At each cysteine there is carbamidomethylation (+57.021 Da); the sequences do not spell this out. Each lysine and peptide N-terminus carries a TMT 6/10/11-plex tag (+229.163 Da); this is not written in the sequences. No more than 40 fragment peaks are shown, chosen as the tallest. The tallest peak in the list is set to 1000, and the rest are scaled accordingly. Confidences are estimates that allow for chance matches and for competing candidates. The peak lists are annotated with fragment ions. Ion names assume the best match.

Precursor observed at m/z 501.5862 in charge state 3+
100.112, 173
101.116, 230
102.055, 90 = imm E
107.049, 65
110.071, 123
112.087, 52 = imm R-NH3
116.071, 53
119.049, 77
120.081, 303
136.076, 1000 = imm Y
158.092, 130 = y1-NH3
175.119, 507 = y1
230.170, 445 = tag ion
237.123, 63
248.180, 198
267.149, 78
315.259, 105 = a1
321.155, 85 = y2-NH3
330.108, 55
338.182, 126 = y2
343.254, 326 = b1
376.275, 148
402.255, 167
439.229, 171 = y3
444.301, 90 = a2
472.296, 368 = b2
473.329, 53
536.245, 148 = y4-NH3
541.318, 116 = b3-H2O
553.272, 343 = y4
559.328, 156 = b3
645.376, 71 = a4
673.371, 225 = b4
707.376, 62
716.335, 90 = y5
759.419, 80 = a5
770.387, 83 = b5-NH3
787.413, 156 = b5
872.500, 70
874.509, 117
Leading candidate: LESNNYNTYR (confident)
Elemental formula: C62[13C]4H100N17[15N]O22
Calculated mass: 1501.7364 Da
Share of listed intensity explained: 71%
Protein: Fibroblast growth factor 2 (Fgf2, P15655)
Protein's organism: Mus musculus
Neutral mass: 1501.737 Da

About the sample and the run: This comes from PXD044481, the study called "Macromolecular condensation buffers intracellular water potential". The sample derives from Mus musculus. Recorded for this sample: material: primary lung fibroblasts; tmt channels: control, hypoosmotic, hyperosmotic, low temperature, high temperature (duplicates) mixed in one run. Proteins were proteolysed with trypsin. The mass spectrometer used was Q Exactive, with HCD as the fragmentation method.